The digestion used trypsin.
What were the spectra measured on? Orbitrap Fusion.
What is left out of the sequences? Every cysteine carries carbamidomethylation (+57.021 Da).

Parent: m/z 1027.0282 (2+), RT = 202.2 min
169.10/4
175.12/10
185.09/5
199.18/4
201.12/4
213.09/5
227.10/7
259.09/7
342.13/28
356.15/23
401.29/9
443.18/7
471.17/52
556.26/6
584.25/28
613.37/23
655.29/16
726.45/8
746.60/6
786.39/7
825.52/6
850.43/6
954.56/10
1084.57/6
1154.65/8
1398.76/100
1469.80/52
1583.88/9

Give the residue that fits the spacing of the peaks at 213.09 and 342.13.
Observed 129.04, residue mass 129.04, matched to glutamate (E).

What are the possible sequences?
DPEEIAPFAEEVLPDLIR [99%]

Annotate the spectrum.
y12 (1398.76) | b4 (471.17) | y13 (1469.80) | b5 (584.25) | b3 (342.13) | y5 (613.37) | int PEE (356.15) | b6 (655.29) | y1 (175.12) | y8 (954.56) | y3 (401.29) | y10 (1154.65) | y6 (726.45) | int PE (227.10) | int EE (259.09) | a4 (443.18) | y7 (825.52) | a5 (556.26) | a2 (185.09) | b2 (213.09) | int AP (169.10)